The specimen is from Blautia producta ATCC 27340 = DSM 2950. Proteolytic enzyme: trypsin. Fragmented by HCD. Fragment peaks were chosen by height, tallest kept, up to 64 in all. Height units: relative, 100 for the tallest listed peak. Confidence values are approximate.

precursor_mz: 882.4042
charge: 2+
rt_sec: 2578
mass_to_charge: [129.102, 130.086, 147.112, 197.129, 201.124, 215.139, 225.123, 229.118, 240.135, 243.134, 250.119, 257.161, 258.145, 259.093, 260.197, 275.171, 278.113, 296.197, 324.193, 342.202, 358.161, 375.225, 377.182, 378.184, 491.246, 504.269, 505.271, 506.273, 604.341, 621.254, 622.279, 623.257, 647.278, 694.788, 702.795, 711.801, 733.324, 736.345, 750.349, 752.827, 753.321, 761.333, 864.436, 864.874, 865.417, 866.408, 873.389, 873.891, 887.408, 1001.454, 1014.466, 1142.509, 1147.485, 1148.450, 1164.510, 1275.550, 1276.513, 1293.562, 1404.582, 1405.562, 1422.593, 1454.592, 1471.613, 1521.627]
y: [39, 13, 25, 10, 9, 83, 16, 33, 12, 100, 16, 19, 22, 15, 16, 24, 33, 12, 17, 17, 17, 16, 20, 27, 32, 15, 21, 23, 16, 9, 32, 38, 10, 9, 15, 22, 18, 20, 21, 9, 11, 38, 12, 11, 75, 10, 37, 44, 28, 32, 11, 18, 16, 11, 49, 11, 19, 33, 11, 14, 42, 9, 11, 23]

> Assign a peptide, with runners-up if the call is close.
- ELVEEYNHQMSEQK [probable]

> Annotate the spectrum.
129.102 (y1-18) | 130.086 (y1-17) | 147.112 (y1) | 201.124 (internal VE-28) | 215.139 (a2) | 225.123 (b2-18) | 229.118 (internal VE) | 243.134 (b2) | 250.119 (internal YN-28) | 257.161 (y2-18) | 258.145 (y2-17) | 259.093 (internal EE) | 275.171 (y2) | 278.113 (internal YN) | 324.193 (b3-18) | 342.202 (b3) | 358.161 (internal VEE) | 491.246 (y4) | 622.279 (y5) | 647.278 (y10^2) | 702.795 (y11-18^2) | 711.801 (y11^2) | 733.324 (y6-17) | 750.349 (y6) | 752.827 (y12-17^2) | 761.333 (y12^2) | 873.389 (p-18^2) | 873.891 (p-17^2) | 887.408 (y7) | 1001.454 (y8) | 1142.509 (b9) | 1147.485 (y9-17) | 1164.510 (y9) | 1275.550 (y10-18) | 1276.513 (y10-17) | 1293.562 (y10) | 1404.582 (y11-18) | 1405.562 (y11-17) | 1422.593 (y11) | 1471.613 (b12-18)

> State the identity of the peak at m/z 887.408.
The m/z 887.408 peak is y7, meaning the last 7 residues (HQMSEQK), charge 1+.